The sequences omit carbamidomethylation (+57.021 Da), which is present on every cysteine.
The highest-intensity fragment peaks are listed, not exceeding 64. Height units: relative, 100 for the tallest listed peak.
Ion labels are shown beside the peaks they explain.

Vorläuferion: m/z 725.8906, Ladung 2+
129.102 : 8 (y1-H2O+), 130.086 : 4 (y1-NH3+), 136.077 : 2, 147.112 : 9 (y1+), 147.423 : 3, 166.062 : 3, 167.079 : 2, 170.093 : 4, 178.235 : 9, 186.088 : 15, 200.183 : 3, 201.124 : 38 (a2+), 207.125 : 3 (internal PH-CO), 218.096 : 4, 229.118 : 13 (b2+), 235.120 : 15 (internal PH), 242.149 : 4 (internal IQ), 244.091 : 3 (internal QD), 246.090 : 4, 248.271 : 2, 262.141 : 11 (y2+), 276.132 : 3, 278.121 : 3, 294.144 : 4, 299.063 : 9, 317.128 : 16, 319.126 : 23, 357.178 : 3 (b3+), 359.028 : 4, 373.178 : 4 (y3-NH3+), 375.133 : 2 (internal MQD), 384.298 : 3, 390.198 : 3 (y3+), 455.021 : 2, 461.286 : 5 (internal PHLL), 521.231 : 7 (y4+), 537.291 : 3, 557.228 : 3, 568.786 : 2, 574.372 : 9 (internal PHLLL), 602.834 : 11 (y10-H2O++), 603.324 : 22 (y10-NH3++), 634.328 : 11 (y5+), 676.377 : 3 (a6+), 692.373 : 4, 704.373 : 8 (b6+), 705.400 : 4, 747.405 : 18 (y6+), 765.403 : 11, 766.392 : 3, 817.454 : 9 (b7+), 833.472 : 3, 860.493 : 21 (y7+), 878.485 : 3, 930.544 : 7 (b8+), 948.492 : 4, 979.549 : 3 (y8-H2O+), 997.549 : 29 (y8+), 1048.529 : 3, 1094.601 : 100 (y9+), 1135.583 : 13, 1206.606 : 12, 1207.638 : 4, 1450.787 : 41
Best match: DIQPHLLLMQDK
Est. probability: 99%
Mods: none
Elemental formula: C64H107N17O19S
Precursor error: +1.1 ppm
Share of listed intensity explained: 62%
Bonds covered: 10 of 11
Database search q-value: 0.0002
Protein match: Diphthine--ammonia ligase (LOC113496068, A0A7E5VRQ0)
Protein positions: 178-189
Observed mass: 1449.767 Da
Order not fixed by the main ion series: D1-I2

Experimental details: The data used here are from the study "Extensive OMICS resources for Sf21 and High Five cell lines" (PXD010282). The study's record names Spodoptera frugiperda and Trichoplusia ni. Sample details: strain: High Five; material: cells; extract: tryptic peptides, high pH reversed-phase prefractionated; method: MaxQuant Andromeda peak list, HCD FTMS. The proteins were cleaved with trypsin. Multiply charged fragments may be listed at their singly charged m/z, since the data were charge-deconvoluted.